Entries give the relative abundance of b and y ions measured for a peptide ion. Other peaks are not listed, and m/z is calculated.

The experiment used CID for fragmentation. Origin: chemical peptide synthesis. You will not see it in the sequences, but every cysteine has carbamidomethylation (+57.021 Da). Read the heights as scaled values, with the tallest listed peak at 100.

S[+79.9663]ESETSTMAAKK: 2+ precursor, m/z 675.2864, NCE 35
* 591.787	100 y11++
* 527.266	42 y10++
* 837.450	17 y8
* 736.402	11 y7
* 649.370	8 y6
* 966.492	8 y9
* 417.282	5 y4
* 346.245	4 y3
* 483.750	4 y9++
* 602.234	4 b11++
* 275.208	3 y2
* 1053.525	3 y10
* 513.123	2 b4
* 614.171	2 b5
* 802.250	2 b7
* 1203.460	2 b11
* 297.048	1 b2
* 368.705	1 y7++
* 384.080	1 b3
* 419.229	1 y8++
* 548.323	1 y5
* 933.291	1 b8
* 1075.365	1 b10

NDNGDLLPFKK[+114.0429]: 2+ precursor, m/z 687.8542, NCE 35
* 633.372	100 y4
* 742.337	22 b7
* 630.833	19 y10++
* 746.456	17 y5
* 629.253	7 b6
* 859.540	7 y6
* 516.168	6 b5
* 573.319	6 y9++
* 261.156	4 y1
* 389.251	4 y2
* 1031.588	4 y8
* 344.120	3 b3
* 401.142	3 b4
* 536.319	3 y3
* 1114.553	3 b10
* 839.389	2 b8
* 974.567	2 y7
* 986.458	2 b9
* 1145.631	2 y9
* 230.077	1 b2
* 487.787	1 y7++

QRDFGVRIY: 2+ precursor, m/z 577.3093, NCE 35
* 430.230	100 b7++
* 754.425	96 y6
* 400.194	71 b3
* 486.772	54 b8++
* 869.452	42 y7
* 451.266	17 y3
* 607.356	17 y5
* 285.167	12 b2
* 547.262	12 b4
* 550.335	12 y4
* 703.352	12 b6
* 295.165	8 y2
* 513.280	8 y8++
* 182.081	4 y1
* 604.284	4 b5

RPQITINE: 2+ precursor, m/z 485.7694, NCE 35
* 709.436	100 b6
* 412.243	54 b7++
* 262.103	49 y2
* 823.478	43 b7
* 495.304	29 b4
* 476.235	23 y4
* 596.352	23 b5
* 254.161	12 b2
* 148.060	10 y1
* 375.187	10 y3
* 355.221	8 b6++
* 717.378	7 y6
* 382.220	4 b3
* 589.319	3 y5
* 298.679	1 b5++

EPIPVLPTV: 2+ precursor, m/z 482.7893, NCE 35
* 649.392	100 b6
* 316.187	91 y3
* 847.492	37 b8
* 429.271	22 y4
* 536.308	18 b5
* 437.239	17 b4
* 625.392	17 y6
* 738.476	8 y7
* 746.445	6 b7
* 219.134	5 y2
* 340.187	5 b3
* 227.103	4 b2
* 528.339	1 y5

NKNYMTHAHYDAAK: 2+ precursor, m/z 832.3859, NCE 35
* 759.333	100 b13++
* 1013.480	67 y9
* 775.373	65 y7
* 704.336	58 y6
* 711.317	52 y12++
* 1144.520	50 y10
* 912.432	44 y8
* 1307.584	42 y11
* 1375.585	42 b11
* 567.277	33 y5
* 960.436	33 b8
* 1421.627	33 y12
* 723.815	25 b12++
* 889.398	23 b7
* 1097.495	23 b9
* 289.187	21 y3
* 1260.558	21 b10
* 752.340	19 b6
* 651.292	17 b5
* 357.188	12 b3
* 404.214	12 y4
* 520.251	10 b4
* 1446.622	10 b12
* 549.251	6 b9++
* 630.783	6 b10++
* 688.296	6 b11++
* 243.145	4 b2
* 1517.659	4 b13
* 572.764	2 y10++
* 654.296	2 y11++

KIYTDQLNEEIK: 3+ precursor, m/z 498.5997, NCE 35
* 632.325	100 y5
* 749.383	48 b6
* 431.737	40 b7++
* 674.343	37 b11++
* 745.409	30 y6
* 375.195	26 b6++
* 488.759	23 b8++
* 518.282	23 y4
* 373.208	21 y6++
* 617.801	20 b10++
* 621.324	18 b5
* 437.237	15 y7++
* 316.666	12 y5++
* 260.197	9 y2
* 405.250	7 b3
* 389.239	6 y3
* 545.275	6 y9++
* 553.280	6 b9++
* 626.806	6 y10++
* 862.467	6 b7
* 147.113	5 y1
* 242.186	5 b2
* 506.297	4 b4
* 683.348	3 y11++
* 311.166	2 b5++
* 873.468	2 y7
* 1234.595	2 b10

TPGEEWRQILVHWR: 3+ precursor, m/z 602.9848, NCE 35
* 804.923	100 y12++
* 647.370	28 y9++
* 597.326	21 y4
* 711.891	19 y10++
* 710.410	18 y5
* 776.413	18 y11++
* 853.450	18 y13++
* 498.257	15 y3
* 549.272	14 b9++
* 492.730	10 b8++
* 361.198	5 y2
* 554.330	5 y8++
* 723.878	5 b12++
* 823.494	5 y6
* 199.108	4 b2
* 249.632	4 y3++
* 385.172	4 b4
* 514.214	4 b5
* 816.918	4 b13++
* 299.166	3 y4++
* 355.708	3 y5++
* 428.701	3 b7++
* 476.280	3 y7++
* 655.349	3 b11++
* 951.552	3 y7
* 984.453	3 b8
* 256.129	1 b3

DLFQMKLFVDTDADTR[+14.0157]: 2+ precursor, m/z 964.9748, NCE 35
* 1166.569	100 y10
* 1053.485	97 y9
* 907.461	70 y15++
* 692.321	61 y6
* 906.416	56 y8
* 876.465	54 b7
* 1639.767	47 b14
* 807.348	44 y7
* 1294.664	42 y11
* 1237.629	34 b10
* 290.182	32 y2
* 1023.533	27 b8
* 635.286	26 b5
* 1122.602	26 b9
* 476.246	19 y4
* 850.919	16 y14++
* 647.836	14 y11++
* 1425.704	13 y12
* 870.911	12 b15++
* 504.245	11 b4
* 713.356	10 y12++
* 1453.703	10 b12
* 619.318	9 b10++
* 777.385	9 y13++
* 376.187	8 b3
* 591.273	7 y5
* 669.842	7 b11++
* 405.209	6 y3
* 763.381	6 b6
* 1524.740	5 b13
* 1338.676	4 b11
* 453.712	3 y8++
* 583.788	3 y10++
* 762.874	3 b13++
* 561.804	2 b9++
* 1740.815	2 b15
* 512.270	1 b8++

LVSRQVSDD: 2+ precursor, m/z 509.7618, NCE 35
* 806.364	100 y7
* 683.420	82 b6
* 443.243	64 b8++
* 770.452	38 b7
* 336.104	29 y3
* 213.160	22 b2
* 249.072	18 y2
* 584.352	11 b5
* 456.293	9 b4
* 435.172	8 y4
* 403.686	6 y7++
* 385.730	5 b7++
* 453.220	5 y8++
* 885.479	5 b8
* 719.332	4 y6
* 300.192	3 b3
* 563.231	3 y5
* 905.432	3 y8
* 342.214	2 b6++